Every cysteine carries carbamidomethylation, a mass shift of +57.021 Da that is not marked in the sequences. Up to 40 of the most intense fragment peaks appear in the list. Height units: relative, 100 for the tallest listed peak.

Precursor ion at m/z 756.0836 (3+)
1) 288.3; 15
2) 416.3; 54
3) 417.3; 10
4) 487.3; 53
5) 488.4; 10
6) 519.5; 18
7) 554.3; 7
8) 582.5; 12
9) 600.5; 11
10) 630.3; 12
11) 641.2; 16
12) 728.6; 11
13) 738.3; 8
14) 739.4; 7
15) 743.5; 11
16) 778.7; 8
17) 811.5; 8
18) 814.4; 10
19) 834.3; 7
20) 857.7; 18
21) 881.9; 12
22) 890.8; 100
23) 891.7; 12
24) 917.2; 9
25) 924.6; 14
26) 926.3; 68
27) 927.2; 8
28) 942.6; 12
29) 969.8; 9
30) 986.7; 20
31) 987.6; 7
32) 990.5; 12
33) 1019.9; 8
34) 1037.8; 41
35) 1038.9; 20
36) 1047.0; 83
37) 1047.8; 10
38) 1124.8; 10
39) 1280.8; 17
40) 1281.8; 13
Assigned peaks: 288.3 -> y2, 416.3 -> y3, 487.3 -> y4, 600.5 -> y5, 728.6 -> y6, 857.7 -> y7, 986.7 -> y8, 811.5 -> b7, 924.6 -> b8, 519.5 -> b9++, 1124.8 -> b10, 1280.8 -> b12, 641.2 -> b12++, 834.3 -> b15++, 890.8 -> b16++, 926.3 -> b17++, 990.5 -> b18++, 1047.0 -> b19++, 917.2 -> b17-H2O++, 582.5 -> b11-H2O++ or y5-H2O, 1037.8 -> b9 or b19-H2O++, 417.3 -> y3 isotope, 488.4 -> y4 isotope, 987.6 -> y8 isotope, 1281.8 -> b12 isotope
Best match: QLAQIQELISGVEEQLAQLR
Certainty: very high
Also possible: n/a
Molecular formula: C98H168N28O33 | Theoretical neutral mass: 2265.2329 Da | Explained intensity: 81% | Measured neutral mass: 2265.229 Da

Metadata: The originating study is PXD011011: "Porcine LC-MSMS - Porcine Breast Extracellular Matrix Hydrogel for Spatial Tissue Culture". Material from Sus scrofa domesticus was analysed. Sample details: material: decellularized breast fatty tissue extracellular matrix. Protease used: trypsin. Measured on LTQ Orbitrap Elite. Fragment tolerance: 0.5 m/z.